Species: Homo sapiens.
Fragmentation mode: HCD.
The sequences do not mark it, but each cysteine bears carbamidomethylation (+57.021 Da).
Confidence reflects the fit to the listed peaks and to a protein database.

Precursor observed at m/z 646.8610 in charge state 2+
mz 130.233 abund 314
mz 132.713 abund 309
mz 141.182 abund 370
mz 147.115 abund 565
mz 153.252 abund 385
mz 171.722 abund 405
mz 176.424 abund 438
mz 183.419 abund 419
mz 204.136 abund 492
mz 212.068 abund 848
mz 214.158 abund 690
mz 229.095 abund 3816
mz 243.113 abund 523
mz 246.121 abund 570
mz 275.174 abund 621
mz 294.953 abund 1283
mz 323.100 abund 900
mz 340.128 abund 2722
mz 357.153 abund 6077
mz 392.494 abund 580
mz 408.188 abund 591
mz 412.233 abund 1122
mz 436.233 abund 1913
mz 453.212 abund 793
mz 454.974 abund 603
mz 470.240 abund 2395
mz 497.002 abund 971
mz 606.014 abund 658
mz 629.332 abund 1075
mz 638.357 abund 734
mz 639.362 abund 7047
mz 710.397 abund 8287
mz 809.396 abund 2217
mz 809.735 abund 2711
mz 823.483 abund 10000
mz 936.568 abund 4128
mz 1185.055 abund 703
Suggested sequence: NNQLLAGGLHAGK (99%)
Modified residues: none
Molecular formula: C55H93N19O17
Explained intensity: 72%
Bonds covered: 9 of 12
Protein: Interleukin-36 receptor antagonist protein (IL36RN, Q9UBH0)
Protein positions: 23-35
Protein's organism: Homo sapiens
Residues the ladder does not order: G7-L9
Explained peaks: y9 = 823.48; y8 = 710.40; y7 = 639.36; b3 = 357.15; y10 = 936.57; b2 = 229.10; b3-NH3 = 340.13; b4 = 470.24; y4 = 412.23; b2-NH3 = 212.07; b4-NH3 = 453.21; y3 = 275.17; y1 = 147.12; y2 = 204.14